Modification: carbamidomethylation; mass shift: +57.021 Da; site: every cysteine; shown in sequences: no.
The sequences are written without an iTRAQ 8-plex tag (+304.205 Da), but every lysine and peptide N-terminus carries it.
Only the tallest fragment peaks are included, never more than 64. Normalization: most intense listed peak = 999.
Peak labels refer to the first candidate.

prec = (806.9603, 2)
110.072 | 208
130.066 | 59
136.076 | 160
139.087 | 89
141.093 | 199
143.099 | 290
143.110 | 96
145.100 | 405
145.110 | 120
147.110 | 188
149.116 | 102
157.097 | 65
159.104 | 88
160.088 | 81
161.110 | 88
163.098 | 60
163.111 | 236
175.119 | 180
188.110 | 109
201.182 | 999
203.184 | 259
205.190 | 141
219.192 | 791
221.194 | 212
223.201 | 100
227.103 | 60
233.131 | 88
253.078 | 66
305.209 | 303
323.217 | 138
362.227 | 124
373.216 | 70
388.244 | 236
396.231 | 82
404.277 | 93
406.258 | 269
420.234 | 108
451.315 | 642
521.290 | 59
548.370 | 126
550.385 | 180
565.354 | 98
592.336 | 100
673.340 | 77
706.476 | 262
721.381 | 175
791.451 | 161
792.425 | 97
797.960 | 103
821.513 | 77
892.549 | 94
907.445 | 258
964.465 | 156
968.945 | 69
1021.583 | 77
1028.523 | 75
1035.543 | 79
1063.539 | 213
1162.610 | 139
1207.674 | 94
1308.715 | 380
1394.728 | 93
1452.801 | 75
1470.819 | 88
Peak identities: 451.315 y(1) +K, 550.385 y(2) +V, 706.476 y(4) +GV, 821.513 y(5) +D, 892.549 y(6) +A, 1021.583 y(7) +E, 1207.674 y(8) +W, 406.258 b(1) +T, 592.336 b(2) +W, 721.381 b(3) +E, 792.425 b(4) +A, 907.445 b(5) +D, 964.465 b(6) +G, 1063.539 b(7) +V, 1162.610 b(8) +V, 1035.543 a(7), 797.960 p-H2O^2+
Peptide: TWEADGVVK
Confidence in the match: 0.99
Also possible: -
Share of listed intensity explained: 27% | Cleavages seen: 8 of 8 | Protein: long-chain-fatty-acid--CoA ligase (C7M84_011868, A0A423T080) | Protein positions: 262-270

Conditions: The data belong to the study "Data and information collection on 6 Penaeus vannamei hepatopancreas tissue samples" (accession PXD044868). Source organism: Penaeus vannamei. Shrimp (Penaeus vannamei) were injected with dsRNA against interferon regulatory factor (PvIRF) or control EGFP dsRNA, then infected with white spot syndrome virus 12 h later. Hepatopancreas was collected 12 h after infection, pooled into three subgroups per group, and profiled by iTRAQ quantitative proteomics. Recorded for this sample: material: hepatopancreas; treatment: white spot syndrome virus infection; time: 12 h post infection. The proteins were cleaved with trypsin. Mass spectrometer used: Q Exactive HF.